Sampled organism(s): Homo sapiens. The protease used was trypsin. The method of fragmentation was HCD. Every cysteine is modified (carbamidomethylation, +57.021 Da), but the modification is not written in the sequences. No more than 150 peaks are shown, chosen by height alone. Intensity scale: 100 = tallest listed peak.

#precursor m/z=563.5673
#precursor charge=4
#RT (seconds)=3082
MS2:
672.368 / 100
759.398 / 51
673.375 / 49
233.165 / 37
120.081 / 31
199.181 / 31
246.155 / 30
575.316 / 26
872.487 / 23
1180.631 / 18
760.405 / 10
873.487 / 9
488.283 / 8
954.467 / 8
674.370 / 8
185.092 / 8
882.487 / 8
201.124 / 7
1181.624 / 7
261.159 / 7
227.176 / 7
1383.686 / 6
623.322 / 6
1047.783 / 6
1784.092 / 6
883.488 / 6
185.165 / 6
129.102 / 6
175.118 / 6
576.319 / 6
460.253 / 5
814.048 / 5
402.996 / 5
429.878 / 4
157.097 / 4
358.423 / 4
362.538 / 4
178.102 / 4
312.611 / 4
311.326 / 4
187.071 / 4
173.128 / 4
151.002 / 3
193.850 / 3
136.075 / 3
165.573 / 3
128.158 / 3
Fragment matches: y1+ (175.12) | y2+ (246.16) | y4+ (488.28) | y5+ (575.32) | y6+ (672.37) | y7+ (759.40) | y8+ (872.49) | b2+ (227.18) | b11+ (1180.63) | a2+ (199.18) | int GV-CO (129.10) | int GV (157.10) | int LS-CO (173.13) | int SP (185.09) | int DA (187.07) | int LS (201.12) | y5+ isotope (576.32) | y6+ isotope (673.38) | y7+ isotope (760.41) | y8+ isotope (873.49) | b11+ isotope (1181.62)
Ranking:
- LLSRPQDALEGVVLSPSLEAR as its M+1 isotope, probability 0.90
Monoisotopic mass: 2249.2379 Da; Source protein: ATPase family AAA domain-containing protein 3A (ATAD3A, Q9NVI7); Location: 307-327; Species: Homo sapiens; Measured neutral mass: 2250.240 Da (M+1 peak)